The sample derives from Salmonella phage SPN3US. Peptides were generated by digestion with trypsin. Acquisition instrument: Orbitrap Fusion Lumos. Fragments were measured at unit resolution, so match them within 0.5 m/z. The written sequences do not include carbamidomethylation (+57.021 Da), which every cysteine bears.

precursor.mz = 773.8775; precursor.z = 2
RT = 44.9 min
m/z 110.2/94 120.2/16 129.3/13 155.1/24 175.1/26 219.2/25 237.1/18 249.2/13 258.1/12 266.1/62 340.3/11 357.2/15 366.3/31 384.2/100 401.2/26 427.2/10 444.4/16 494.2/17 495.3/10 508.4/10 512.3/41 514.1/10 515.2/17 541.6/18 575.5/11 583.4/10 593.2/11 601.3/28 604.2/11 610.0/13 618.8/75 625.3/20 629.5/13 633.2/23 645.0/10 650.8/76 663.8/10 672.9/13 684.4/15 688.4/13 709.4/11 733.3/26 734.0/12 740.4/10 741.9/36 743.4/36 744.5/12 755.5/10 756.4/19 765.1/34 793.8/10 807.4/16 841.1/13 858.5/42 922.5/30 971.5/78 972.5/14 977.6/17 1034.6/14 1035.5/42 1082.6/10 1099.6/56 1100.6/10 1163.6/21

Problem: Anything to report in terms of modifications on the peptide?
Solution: Yes, it bears oxidation on M12.

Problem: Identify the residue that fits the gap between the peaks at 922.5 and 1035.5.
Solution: Measured gap 113.0 versus residue mass 113.1: a match to leucine or isoleucine (L/I).

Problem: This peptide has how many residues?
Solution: Its length is 13 residues.

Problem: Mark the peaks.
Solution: 175.1 is y1 +R; 508.4 is y4 +SVM[Oxidation]; 807.4 is y7 +NNA; 922.5 is y8 +D; 1035.5 is y9 +L; 1163.6 is y10 +Q; 650.8 is y11++ +H; 384.2 is b3 +FVH; 512.3 is b4 +Q; 625.3 is b5 +L; 740.4 is b6 +D; 366.3 is b3-H2O; 494.2 is b4-H2O; 219.2 is a2; 765.1 is parent-H2O++; 110.2 is H immonium

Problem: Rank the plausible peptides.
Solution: FVHQLDNNASVM[Oxidation]R
Assignment confidence: almost certain, 99%